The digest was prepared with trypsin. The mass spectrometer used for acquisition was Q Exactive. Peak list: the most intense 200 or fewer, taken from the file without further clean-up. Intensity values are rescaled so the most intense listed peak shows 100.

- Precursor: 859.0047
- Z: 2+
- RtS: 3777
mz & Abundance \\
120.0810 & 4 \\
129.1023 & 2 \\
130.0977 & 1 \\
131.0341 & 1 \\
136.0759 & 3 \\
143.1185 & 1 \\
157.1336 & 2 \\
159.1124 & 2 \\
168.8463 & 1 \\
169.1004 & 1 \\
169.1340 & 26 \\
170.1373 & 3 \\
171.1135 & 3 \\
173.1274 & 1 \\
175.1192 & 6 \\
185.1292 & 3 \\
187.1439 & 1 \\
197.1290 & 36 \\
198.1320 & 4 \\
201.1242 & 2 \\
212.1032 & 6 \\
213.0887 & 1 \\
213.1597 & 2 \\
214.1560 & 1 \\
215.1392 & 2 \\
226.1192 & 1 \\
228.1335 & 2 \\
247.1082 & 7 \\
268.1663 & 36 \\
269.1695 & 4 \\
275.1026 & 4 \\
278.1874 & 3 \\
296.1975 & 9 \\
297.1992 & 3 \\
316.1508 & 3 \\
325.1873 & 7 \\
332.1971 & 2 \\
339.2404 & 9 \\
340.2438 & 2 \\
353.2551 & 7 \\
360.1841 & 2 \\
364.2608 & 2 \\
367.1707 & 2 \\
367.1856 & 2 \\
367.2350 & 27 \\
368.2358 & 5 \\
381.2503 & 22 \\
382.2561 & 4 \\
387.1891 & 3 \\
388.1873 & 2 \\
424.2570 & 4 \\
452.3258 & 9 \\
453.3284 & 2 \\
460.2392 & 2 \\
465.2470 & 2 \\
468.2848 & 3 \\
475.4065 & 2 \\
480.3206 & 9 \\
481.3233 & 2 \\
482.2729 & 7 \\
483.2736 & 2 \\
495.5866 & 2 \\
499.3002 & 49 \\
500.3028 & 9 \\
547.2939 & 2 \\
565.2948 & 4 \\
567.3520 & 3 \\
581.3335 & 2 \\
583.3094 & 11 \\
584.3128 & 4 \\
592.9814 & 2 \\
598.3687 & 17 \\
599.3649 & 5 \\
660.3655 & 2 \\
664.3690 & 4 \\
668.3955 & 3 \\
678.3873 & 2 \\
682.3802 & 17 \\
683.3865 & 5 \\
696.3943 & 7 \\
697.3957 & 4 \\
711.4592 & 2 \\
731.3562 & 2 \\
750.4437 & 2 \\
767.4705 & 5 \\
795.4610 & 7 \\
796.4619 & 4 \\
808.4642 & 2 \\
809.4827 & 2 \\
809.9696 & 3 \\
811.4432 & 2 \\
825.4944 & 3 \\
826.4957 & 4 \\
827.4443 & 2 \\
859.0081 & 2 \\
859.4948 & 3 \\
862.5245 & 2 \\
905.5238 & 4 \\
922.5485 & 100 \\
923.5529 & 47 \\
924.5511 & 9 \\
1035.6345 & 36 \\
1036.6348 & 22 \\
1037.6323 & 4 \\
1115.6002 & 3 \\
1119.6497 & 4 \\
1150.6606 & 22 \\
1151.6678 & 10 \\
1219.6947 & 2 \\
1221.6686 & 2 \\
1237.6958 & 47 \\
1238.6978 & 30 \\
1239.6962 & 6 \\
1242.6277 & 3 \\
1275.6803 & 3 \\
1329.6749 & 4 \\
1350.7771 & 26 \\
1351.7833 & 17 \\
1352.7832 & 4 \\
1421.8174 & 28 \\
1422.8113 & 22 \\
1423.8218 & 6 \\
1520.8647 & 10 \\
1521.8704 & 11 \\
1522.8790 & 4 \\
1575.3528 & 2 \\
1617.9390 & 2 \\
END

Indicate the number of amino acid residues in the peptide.
Residues: 16.

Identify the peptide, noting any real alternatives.
VPVALSDLPNIVPNLR (99%)

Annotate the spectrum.
143.12 internal VA-CO
157.13 internal AL-CO
169.13 a2
170.14 a2 iso1
171.11 internal VA
173.13 internal LS-CO
175.12 y1
185.13 internal AL
197.13 b2
198.13 b2 iso1
201.12 internal LS
212.10 internal PN
213.16 internal IV
228.13 internal NI
268.17 internal PVA
269.17 internal PVA iso1
278.19 b3-H2O
296.20 b3
297.20 b3 iso1
316.15 internal LSD
325.19 internal LPN
339.24 a4
340.24 a4 iso1
367.24 b4
368.24 b4 iso1
381.25 internal PVAL
382.26 internal PVAL iso1
387.19 internal ALSD
424.26 internal PNIV
452.33 a5
453.33 a5 iso1
468.28 internal PVALS
480.32 b5
481.32 b5 iso1
482.27 y4-NH3
483.27 y4-NH3 iso1
499.30 y4
500.30 y4 iso1
567.35 b6
583.31 internal PVALSD
584.31 internal PVALSD iso1
598.37 y5
664.37 b7-H2O
682.38 b7
683.39 b7 iso1
711.46 y6
767.47 a8
795.46 b8
796.46 b8 iso1
808.46 y7-NH3
825.49 y7
859.01 prec++
905.52 y8-NH3
922.55 y8
923.55 y8 iso1
924.55 y8 iso2
1035.63 y9
1036.63 y9 iso1
1037.63 y9 iso2
1119.65 b11
1150.66 y10
1151.67 y10 iso1
1237.70 y11
1238.70 y11 iso1
1239.70 y11 iso2
1350.78 y12
1351.78 y12 iso1
1352.78 y12 iso2
1421.82 y13
1422.81 y13 iso1
1423.82 y13 iso2
1617.94 y15

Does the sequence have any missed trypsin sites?
The peptide contains none.

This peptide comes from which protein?
Rapid response to glucose protein 1 (FUG_LOCUS258014, A0A2H3GBQ9, Gibberella zeae), residues 187 to 202.

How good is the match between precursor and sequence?
The expected m/z is 859.0040, making the error +0.8 ppm.